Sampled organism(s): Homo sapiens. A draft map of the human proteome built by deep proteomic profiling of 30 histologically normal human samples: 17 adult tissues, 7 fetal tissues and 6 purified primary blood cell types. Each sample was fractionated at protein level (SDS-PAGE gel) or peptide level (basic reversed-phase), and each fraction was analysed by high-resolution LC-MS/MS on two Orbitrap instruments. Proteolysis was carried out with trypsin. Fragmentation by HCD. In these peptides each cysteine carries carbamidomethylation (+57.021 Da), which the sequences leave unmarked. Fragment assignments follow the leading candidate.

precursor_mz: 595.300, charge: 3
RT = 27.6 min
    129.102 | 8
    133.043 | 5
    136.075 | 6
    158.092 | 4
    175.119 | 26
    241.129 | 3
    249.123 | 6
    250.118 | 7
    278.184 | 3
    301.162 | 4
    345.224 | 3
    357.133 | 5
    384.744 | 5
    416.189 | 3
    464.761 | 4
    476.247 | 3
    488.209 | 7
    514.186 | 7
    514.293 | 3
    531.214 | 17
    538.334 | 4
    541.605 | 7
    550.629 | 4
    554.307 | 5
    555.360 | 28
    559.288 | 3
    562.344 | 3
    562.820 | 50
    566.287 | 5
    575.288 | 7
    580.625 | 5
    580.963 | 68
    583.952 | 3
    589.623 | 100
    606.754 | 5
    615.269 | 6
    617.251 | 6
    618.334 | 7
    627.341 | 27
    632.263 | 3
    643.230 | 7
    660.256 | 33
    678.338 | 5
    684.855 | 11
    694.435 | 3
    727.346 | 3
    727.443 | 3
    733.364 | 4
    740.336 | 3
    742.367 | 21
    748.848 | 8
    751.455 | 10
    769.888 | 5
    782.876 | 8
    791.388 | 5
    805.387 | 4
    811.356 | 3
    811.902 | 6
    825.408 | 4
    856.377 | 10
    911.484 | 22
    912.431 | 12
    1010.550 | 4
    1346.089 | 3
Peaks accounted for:
m/z 133.043: immonium C(cam)
m/z 158.092: y1-NH3
m/z 175.119: y1
m/z 278.184: y5²⁺
m/z 301.162: b2
m/z 345.224: y3
m/z 384.744: y7²⁺
m/z 416.189: b3
m/z 464.761: y8²⁺
m/z 514.186: b4-NH3
m/z 514.293: y9²⁺
m/z 531.214: b4
m/z 538.334: y5-NH3
m/z 554.307: y10-NH3²⁺
m/z 555.360: y5
m/z 562.820: y10²⁺
m/z 589.623: precursor-NH3³⁺
m/z 606.754: b10-NH3²⁺
m/z 615.269: b10²⁺
m/z 618.334: y11-H2O²⁺
m/z 627.341: y11²⁺
m/z 632.263: a5
m/z 643.230: b5-NH3
m/z 660.256: b5
m/z 684.855: y12²⁺
m/z 694.435: y6-NH3
m/z 733.364: y13-H2O²⁺
m/z 740.336: b13-NH3²⁺
m/z 742.367: y13²⁺
m/z 748.848: b13²⁺
m/z 751.455: y7-NH3
m/z 805.387: b14²⁺
m/z 811.902: y14-NH3²⁺
m/z 856.377: b7
m/z 911.484: y8-NH3
m/z 1010.550: y9-NH3
Assignment: (carb)-TRDDEPVCGRPLGIR
Est. probability: 99%
Formula: C72H122N26O25S | Share of listed intensity explained: 69% | Protein match: Adipocyte plasma membrane-associated protein (APMAP, Q9HDC9) | Position in protein: 142-156